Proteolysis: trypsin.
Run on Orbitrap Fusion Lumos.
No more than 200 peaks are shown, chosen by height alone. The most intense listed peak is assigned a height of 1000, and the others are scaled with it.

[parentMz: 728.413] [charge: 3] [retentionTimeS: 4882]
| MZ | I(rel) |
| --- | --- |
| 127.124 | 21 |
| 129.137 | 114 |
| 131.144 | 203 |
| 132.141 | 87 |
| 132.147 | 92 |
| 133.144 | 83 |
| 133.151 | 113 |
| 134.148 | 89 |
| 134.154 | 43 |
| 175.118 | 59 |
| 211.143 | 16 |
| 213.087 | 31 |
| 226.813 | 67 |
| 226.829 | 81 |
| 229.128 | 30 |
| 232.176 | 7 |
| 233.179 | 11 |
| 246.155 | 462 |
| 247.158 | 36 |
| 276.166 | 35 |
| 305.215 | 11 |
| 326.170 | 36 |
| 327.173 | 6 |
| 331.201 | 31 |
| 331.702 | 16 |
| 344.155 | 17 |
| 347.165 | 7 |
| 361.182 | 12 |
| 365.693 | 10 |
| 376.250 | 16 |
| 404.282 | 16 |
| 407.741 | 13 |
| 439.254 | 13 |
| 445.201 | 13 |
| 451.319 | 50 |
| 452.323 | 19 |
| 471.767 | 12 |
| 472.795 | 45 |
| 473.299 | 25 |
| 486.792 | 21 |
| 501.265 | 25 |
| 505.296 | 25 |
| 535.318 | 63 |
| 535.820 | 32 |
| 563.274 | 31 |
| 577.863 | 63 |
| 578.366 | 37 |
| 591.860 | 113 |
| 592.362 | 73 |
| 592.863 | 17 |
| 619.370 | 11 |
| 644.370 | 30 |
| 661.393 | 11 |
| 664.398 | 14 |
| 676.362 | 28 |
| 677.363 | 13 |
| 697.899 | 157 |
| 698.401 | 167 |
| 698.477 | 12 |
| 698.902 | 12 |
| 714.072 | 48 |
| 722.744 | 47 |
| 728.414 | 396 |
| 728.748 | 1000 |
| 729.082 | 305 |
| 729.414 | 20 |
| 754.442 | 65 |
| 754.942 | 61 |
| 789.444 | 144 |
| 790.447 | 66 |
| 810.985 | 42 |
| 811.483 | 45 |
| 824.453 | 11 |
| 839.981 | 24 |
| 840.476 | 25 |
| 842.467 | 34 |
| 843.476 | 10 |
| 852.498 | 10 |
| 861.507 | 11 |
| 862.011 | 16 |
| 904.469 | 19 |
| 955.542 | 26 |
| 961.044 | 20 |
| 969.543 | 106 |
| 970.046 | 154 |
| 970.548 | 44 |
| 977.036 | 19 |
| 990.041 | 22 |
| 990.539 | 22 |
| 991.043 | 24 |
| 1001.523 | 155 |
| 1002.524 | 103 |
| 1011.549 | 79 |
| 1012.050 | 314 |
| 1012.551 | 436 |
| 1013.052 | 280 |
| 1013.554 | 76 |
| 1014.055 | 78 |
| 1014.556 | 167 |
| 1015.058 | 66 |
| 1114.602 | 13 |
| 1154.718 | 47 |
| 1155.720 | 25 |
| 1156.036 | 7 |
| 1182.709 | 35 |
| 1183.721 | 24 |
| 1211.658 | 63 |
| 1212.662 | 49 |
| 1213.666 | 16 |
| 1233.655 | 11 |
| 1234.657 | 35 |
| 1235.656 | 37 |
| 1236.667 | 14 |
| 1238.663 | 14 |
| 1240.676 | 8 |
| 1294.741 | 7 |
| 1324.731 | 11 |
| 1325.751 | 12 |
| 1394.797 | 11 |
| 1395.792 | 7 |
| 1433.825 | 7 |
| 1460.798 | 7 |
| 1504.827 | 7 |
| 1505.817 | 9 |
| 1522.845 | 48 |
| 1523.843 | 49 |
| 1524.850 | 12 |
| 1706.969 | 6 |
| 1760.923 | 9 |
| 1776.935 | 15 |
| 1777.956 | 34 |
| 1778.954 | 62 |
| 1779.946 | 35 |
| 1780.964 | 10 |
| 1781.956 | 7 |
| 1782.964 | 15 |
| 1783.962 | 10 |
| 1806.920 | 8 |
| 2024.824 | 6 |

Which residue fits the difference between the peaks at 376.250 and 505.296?
The spacing comes out at 129.046. That corresponds to glutamate (E), residue mass 129.043.

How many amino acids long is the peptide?
The peptide is 17 residues long.

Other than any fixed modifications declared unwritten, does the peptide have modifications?
Yes, the peptide is modified: a TMTpro tag on the N-terminus.

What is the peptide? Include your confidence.
(+304.21)-AERPTLPIPDLLTTDAR
ID confidence: 0.99

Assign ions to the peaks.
{"728.748": "prec^3 13C", "246.155": "y2", "728.414": "prec^3", "729.082": "prec^3 13C2", "131.144": "tag reporter", "698.401": "b10^2 13C", "697.899": "b10^2", "1001.523": "y9", "970.046": "b15^2 13C", "789.444": "y7", "129.137": "tag reporter", "591.860": "b8^2", "133.151": "tag reporter", "969.543": "b15^2", "1002.524": "y9 13C", "132.147": "tag reporter", "134.148": "tag reporter", "132.141": "tag reporter", "133.144": "tag reporter", "592.362": "b8^2 13C", "790.447": "y7 13C", "754.442": "b11^2", "535.318": "b7^2", "1211.658": "y11", "754.942": "b11^2 13C", "175.118": "y1", "1212.662": "y11 13C", "1523.843": "y14 13C", "1522.845": "y14", "1154.718": "a8", "722.744": "prec-NH3^3", "811.483": "b12^2 13C", "970.548": "b15^2 13C2", "134.154": "tag reporter", "810.985": "b12^2", "247.158": "y2 13C", "326.170": "IPD internal", "1182.709": "b8", "842.467": "b5-NH3", "535.820": "b7^2 13C", "563.274": "y5", "331.201": "b3^2", "213.087": "PD internal", "644.370": "b3-NH3", "229.128": "y2-NH3", "676.362": "y6", "955.542": "b6-NH3", "1155.720": "a8 13C", "501.265": "y9^2", "840.476": "y15^2 13C", "505.296": "b2", "839.981": "y15^2", "1183.721": "b8 13C", "486.792": "b6^2", "127.124": "tag reporter", "729.414": "prec^3 13C3", "904.469": "y8", "592.863": "b8^2 13C2", "344.155": "y3-NH3", "862.011": "b13^2 13C", "331.702": "b3^2 13C", "211.143": "LP internal", "1213.666": "y11 13C2", "376.250": "b1", "677.363": "y6 13C", "445.201": "y4-NH3", "1114.602": "y10", "439.254": "IPDL internal", "1524.850": "y14 13C2", "698.902": "b10^2 13C2", "361.182": "y3", "861.507": "b13^2", "1324.731": "y12", "661.393": "b3", "1394.797": "b10", "305.215": "intact tag", "843.476": "b5-NH3 13C", "852.498": "b13-H2O^2", "1505.817": "y14-NH3", "1395.792": "b10 13C", "1504.827": "y14-H2O", "327.173": "IPD internal 13C"}

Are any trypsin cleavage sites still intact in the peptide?
Missed sites: 0.

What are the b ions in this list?
b1, b2, b3, b6, b7, b8, b10, b11, b12, b13 and b15.

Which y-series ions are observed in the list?
y1, y2, y3, y5, y6, y7, y8, y9, y10, y11, y12, y14 and y15.

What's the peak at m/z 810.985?
The m/z 810.985 peak is b12^2, meaning the first 12 residues (AERPTLPIPDLL), charge 2+.